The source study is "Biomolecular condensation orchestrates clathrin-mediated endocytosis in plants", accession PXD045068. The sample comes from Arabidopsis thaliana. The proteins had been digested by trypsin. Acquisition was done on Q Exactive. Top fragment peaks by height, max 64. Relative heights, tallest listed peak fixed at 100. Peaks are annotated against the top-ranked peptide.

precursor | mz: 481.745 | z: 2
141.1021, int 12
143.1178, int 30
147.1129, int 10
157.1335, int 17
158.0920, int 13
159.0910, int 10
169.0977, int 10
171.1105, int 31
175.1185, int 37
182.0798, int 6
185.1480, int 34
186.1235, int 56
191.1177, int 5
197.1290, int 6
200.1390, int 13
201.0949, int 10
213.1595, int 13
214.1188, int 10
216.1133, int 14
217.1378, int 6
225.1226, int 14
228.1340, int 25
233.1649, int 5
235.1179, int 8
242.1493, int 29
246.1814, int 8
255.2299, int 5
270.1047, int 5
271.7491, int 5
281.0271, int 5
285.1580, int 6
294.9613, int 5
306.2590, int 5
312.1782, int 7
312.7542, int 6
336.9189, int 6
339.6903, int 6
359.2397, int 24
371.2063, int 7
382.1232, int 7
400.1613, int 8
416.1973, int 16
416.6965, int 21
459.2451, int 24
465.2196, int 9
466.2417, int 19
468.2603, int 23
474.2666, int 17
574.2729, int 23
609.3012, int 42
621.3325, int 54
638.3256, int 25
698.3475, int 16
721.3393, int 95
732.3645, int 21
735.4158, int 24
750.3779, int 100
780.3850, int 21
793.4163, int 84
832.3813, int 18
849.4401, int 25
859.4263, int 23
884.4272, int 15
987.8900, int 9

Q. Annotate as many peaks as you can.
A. y1-NH3 at 158.0920; y1 at 175.1185; b2-NH3 at 225.1226; b2 at 242.1493; y2 at 312.1782; b3-H2O at 371.2063; int. DFH at 400.1613; y6-H2O++ at 416.1973; y3 at 459.2451; y4 at 574.2729; y5 at 721.3393

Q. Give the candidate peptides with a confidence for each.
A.
  LQFDFHR: 0.99

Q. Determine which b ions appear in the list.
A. b2.

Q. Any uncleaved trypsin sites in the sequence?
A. None.